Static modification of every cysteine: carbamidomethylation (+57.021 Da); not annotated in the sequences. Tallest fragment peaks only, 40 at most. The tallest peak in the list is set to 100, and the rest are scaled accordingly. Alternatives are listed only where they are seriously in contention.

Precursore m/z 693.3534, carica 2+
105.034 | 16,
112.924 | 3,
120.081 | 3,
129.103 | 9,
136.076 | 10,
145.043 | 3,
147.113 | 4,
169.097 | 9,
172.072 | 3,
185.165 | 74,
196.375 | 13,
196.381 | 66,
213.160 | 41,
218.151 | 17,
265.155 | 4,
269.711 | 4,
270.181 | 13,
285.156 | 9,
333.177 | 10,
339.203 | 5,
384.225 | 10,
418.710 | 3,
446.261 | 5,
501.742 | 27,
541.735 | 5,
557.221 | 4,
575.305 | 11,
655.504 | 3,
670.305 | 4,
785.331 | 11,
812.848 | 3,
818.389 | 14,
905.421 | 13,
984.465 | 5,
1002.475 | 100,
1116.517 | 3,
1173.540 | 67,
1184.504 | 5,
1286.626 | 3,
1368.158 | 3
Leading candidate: VLGNPSNEELN[+0.9840]AK - confident
Mods: deamidation on N11
Elemental formula: C58H96N16O23
Explained intensity: 72%
Bonds covered: 11 of 12
Protein: Myosin light chain 1/3, skeletal muscle isoform (MYL1, P05976)
Residues: 94-106
Species: Homo sapiens
Observed mass: 1384.692 Da
Fragment assignments:
* 147.113 = y(1)
* 218.151 = y(2)
* 333.177 = y(3)
* 446.261 = y(4)
* 575.305 = y(5)
* 818.389 = y(7)
* 905.421 = y(8)
* 1002.475 = y(9)
* 501.742 = y(9)++
* 1116.517 = y(10)
* 1173.540 = y(11)
* 1286.626 = y(12)
* 213.160 = b(2)
* 270.181 = b(3)
* 384.225 = b(4)
* 129.103 = y(1)-H2O
* 984.465 = y(9)-H2O
* 185.165 = a(2)
* 172.072 = int GN
* 285.156 = int LGN
* 557.221 = int PSNEE
* 670.305 = int PSNEEL

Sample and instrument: The material is from Homo sapiens. Digested with trypsin. Spectra were acquired by HCD fragmentation.